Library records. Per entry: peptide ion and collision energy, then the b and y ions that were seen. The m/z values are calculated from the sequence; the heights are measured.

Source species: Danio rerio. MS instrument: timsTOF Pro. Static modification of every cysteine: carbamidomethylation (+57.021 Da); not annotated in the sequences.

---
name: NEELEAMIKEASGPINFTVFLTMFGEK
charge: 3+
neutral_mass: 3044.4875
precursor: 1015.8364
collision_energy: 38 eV
mzs: [333.1768,373.1354,480.2453,486.2195,594.2842,611.2858,615.2620,686.2991,712.3334,750.3560,806.8980,817.3397,822.4287,825.4175,850.9395,863.9194,937.4537,972.4859,987.9775,1058.5428,1071.5543,1111.0459,1216.1237,1280.6449]
intensities: [63,14,100,67,58,44,33,36,66,62,48,48,56,14,30,59,34,63,47,47,59,51,53,33]
ion: ["y3+","b3+","y4+","b4+","b10++","y5+","b5+","b6+","y6+","b14++","b15++","b7+","y14++","y7+","y15++","b16++","b17++","y8+","b18++","y19++","y9+","b20++","y22++","y23++"]

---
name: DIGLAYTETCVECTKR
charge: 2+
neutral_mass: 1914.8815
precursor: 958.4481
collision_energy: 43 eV
mzs: [229.1183,286.1397,303.2139,399.2238,404.2616,470.2609,564.2922,633.3243,693.3348,734.3719,792.4033,863.4146,952.4339,964.4622,1053.4816,1124.4928,1182.5242,1223.5613,1283.5719,1352.6039,1446.6351,1512.6345,1517.6722,1613.6821,1630.7563,1687.7778]
intensities: [4,100,7,51,22,57,24,34,25,13,16,8,28,8,52,6,37,1,56,3,31,1,22,1,1,3]
ion: ["b2+","b3+","y2+","b4+","y3+","b5+","y4+","b6+","y5+","b7+","y6+","b8+","y7+","b9+","y8+","b10+","y9+","b11+","y10+","b12+","y11+","b13+","y12+","b14+","y13+","y14+"]

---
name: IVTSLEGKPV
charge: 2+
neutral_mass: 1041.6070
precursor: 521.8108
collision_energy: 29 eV
mzs: [213.1598,215.1390,314.2074,343.2340,400.2554,401.2395,529.2980,642.3821,643.3661,729.4141,828.4825,830.4618,929.5302]
intensities: [45,89,51,26,49,31,100,64,47,64,14,73,44]
ion: ["b2+","y2+","b3+","y3+","y4+","b4+","y5+","y6+","b6+","y7+","b8+","y8+","y9+"]

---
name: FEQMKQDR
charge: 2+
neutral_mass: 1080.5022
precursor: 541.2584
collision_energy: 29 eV
mzs: [277.1183,290.1459,405.1768,418.2045,536.2173,546.2994,664.3123,677.3399,792.3709,805.3985,907.3978,934.4411]
intensities: [20,12,76,41,25,94,12,100,7,66,6,33]
ion: ["b2+","y2+","b3+","y3+","b4+","y4+","b5+","y5+","b6+","y6+","b7+","y7+"]